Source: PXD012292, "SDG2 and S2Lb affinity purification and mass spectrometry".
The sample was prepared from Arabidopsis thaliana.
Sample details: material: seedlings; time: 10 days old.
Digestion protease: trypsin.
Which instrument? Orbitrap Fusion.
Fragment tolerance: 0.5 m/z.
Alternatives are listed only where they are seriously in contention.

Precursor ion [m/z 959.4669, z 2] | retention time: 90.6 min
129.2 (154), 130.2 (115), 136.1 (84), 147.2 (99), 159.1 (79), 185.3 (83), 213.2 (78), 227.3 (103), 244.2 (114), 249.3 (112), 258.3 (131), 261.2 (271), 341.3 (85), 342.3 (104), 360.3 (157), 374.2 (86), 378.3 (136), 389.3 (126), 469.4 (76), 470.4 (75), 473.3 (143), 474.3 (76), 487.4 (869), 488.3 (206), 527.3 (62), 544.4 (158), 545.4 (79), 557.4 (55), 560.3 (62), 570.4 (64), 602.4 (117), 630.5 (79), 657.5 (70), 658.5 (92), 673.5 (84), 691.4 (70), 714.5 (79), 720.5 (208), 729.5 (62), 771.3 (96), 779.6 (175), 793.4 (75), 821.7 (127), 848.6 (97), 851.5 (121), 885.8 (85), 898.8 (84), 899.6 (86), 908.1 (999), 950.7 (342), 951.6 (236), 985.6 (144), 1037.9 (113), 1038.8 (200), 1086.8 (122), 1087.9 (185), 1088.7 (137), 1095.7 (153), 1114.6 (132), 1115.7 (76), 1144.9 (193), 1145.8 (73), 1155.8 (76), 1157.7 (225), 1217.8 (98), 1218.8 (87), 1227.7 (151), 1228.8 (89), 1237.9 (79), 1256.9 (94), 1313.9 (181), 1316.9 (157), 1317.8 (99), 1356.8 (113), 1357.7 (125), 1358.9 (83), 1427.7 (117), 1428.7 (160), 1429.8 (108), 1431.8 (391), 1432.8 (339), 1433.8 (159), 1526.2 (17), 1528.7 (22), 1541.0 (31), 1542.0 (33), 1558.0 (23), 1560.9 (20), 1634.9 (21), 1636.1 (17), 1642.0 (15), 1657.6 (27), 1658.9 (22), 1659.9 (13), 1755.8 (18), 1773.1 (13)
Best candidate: EFTLAEIEHFVDPENK
Certainty: 99%
Alternatives: none in contention
Elemental formula: C87H128N20O29 | Calculated monoisotopic mass: 1916.9156 Da | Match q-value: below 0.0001
Fragment annotation:
129.2 → y1-H2O
147.2 → y1
244.2 → y2-NH3
249.3 → a2
261.2 → y2
360.3 → b3-H2O
378.3 → b3
469.4 → y4-H2O
473.3 → b4-H2O
487.4 → y4
488.3 → y4+i
544.4 → b5-H2O
602.4 → y5
673.5 → b6-H2O
691.4 → b6
714.5 → y12^2
821.7 → y14^2
848.6 → y7
950.7 → parent-H2O^2
985.6 → y8
1114.6 → y9
1115.7 → y9+i
1217.8 → b10
1218.8 → b10+i
1227.7 → y10
1228.8 → y10+i
1356.8 → y11
1427.7 → y12
1431.8 → b12
1432.8 → b12+i
1528.7 → b13
1541.0 → y13
1542.0 → y13+i
1642.0 → y14